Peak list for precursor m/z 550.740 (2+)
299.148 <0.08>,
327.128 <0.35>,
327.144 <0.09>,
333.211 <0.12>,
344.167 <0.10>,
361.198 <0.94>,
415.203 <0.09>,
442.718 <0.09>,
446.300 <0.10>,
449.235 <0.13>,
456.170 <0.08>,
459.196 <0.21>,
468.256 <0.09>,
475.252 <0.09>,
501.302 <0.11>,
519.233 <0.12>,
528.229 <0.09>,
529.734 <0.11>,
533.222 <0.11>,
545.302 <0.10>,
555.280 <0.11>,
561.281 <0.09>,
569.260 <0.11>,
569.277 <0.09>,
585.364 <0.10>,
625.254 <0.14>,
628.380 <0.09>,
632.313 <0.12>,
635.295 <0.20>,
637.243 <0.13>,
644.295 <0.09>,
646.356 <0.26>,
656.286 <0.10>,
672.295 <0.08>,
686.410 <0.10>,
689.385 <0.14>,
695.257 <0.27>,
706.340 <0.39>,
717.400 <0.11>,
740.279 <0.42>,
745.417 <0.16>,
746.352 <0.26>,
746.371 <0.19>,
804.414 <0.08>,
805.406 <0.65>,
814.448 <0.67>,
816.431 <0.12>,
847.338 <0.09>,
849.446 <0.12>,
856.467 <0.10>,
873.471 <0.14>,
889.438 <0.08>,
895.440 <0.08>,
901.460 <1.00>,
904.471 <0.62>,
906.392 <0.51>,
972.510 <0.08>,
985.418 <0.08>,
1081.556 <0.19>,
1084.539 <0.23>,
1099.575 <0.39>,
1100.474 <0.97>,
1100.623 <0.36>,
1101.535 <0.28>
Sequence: (cam)-HC(cam)NGVDWR
Estimated confidence: 55%
Close rivals: H(cam)C(cam)NGVDWR - 35%
The site of the modification is ambiguous.
Source protein: Eukaryotic translation initiation factor 3 subunit D (Eif3d, O70194); Species: Mus musculus
Ions assigned, assuming the first:
299.148 <0.08> n/a,
327.128 <0.35> a2,
327.144 <0.09> n/a,
333.211 <0.12> n/a,
344.167 <0.10> y2-NH3,
361.198 <0.94> y2,
415.203 <0.09> n/a,
442.718 <0.09> n/a,
446.300 <0.10> n/a,
449.235 <0.13> n/a,
456.170 <0.08> n/a,
459.196 <0.21> y3-NH3,
468.256 <0.09> n/a,
475.252 <0.09> n/a,
501.302 <0.11> n/a,
519.233 <0.12> n/a,
528.229 <0.09> n/a,
529.734 <0.11> n/a,
533.222 <0.11> n/a,
545.302 <0.10> n/a,
555.280 <0.11> n/a,
561.281 <0.09> n/a,
569.260 <0.11> n/a,
569.277 <0.09> n/a,
585.364 <0.10> n/a,
625.254 <0.14> b5,
628.380 <0.09> n/a,
632.313 <0.12> y5,
635.295 <0.20> n/a,
637.243 <0.13> n/a,
644.295 <0.09> n/a,
646.356 <0.26> n/a,
656.286 <0.10> n/a,
672.295 <0.08> n/a,
686.410 <0.10> n/a,
689.385 <0.14> n/a,
695.257 <0.27> n/a,
706.340 <0.39> n/a,
717.400 <0.11> n/a,
740.279 <0.42> b6,
745.417 <0.16> n/a,
746.352 <0.26> y6,
746.371 <0.19> n/a,
804.414 <0.08> n/a,
805.406 <0.65> n/a,
814.448 <0.67> n/a,
816.431 <0.12> n/a,
847.338 <0.09> n/a,
849.446 <0.12> n/a,
856.467 <0.10> n/a,
873.471 <0.14> n/a,
889.438 <0.08> n/a,
895.440 <0.08> n/a,
901.460 <1.00> n/a,
904.471 <0.62> n/a,
906.392 <0.51> y7,
972.510 <0.08> n/a,
985.418 <0.08> n/a,
1081.556 <0.19> n/a,
1084.539 <0.23> n/a,
1099.575 <0.39> n/a,
1100.474 <0.97> precursor,
1100.623 <0.36> n/a,
1101.535 <0.28> n/a

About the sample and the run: The origin of the sample is Mus musculus. Experimental condition: material: bone marrow myeloma cells; treatment: immunoprecipitation with anti-YBX1 antibody; extract: YBX1 immunoprecipitate, in-gel trypsin digest. Proteolysis: trypsin. Instrument: Q Exactive HF (fragmentation by CID).